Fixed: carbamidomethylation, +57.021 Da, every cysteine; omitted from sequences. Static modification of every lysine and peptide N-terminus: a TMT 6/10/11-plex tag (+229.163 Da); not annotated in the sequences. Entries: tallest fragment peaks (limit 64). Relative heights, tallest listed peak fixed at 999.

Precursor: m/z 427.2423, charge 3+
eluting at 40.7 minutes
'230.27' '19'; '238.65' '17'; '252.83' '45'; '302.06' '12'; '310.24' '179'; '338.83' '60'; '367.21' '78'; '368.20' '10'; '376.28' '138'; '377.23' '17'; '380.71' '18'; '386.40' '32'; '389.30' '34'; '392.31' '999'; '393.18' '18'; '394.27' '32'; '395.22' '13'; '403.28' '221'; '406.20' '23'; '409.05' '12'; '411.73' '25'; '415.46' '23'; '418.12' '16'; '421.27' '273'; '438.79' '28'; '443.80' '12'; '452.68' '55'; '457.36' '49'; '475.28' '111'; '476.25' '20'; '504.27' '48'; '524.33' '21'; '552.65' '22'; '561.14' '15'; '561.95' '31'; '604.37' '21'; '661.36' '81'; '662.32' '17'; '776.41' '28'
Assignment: HHDGEVK
Posterior probability: 0.99
Modifications: only the fixed ones; Monoisotopic mass: 1278.7086 Da; Matched intensity: 49%; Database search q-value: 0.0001; Organism: Rattus norvegicus; Neutral mass: 1278.705 Da
Labelled peaks:
- 421.27: precursor-H2O+++
- 403.28: b5++
- 310.24: b3++
- 376.28: y1+
- 475.28: y2+
- 661.36: y4+
- 367.21: b1+
- 338.83: b4++
- 452.68: b6++
- 504.27: b2+
- 252.83: b2++
- 394.27: b5-H2O++
- 776.41: y5+
- 604.37: y3+
- 662.32: y4+ M+1
- 377.23: y1+ M+1
- 368.20: b1+ M+1

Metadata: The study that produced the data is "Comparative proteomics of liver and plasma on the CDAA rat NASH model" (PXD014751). Sample from Rattus norvegicus. Proteins were subjected to digestion with trypsin. The fragmentation method was CID, and the measurements were made on Orbitrap Fusion Lumos. Fragment tolerance: 0.5 m/z.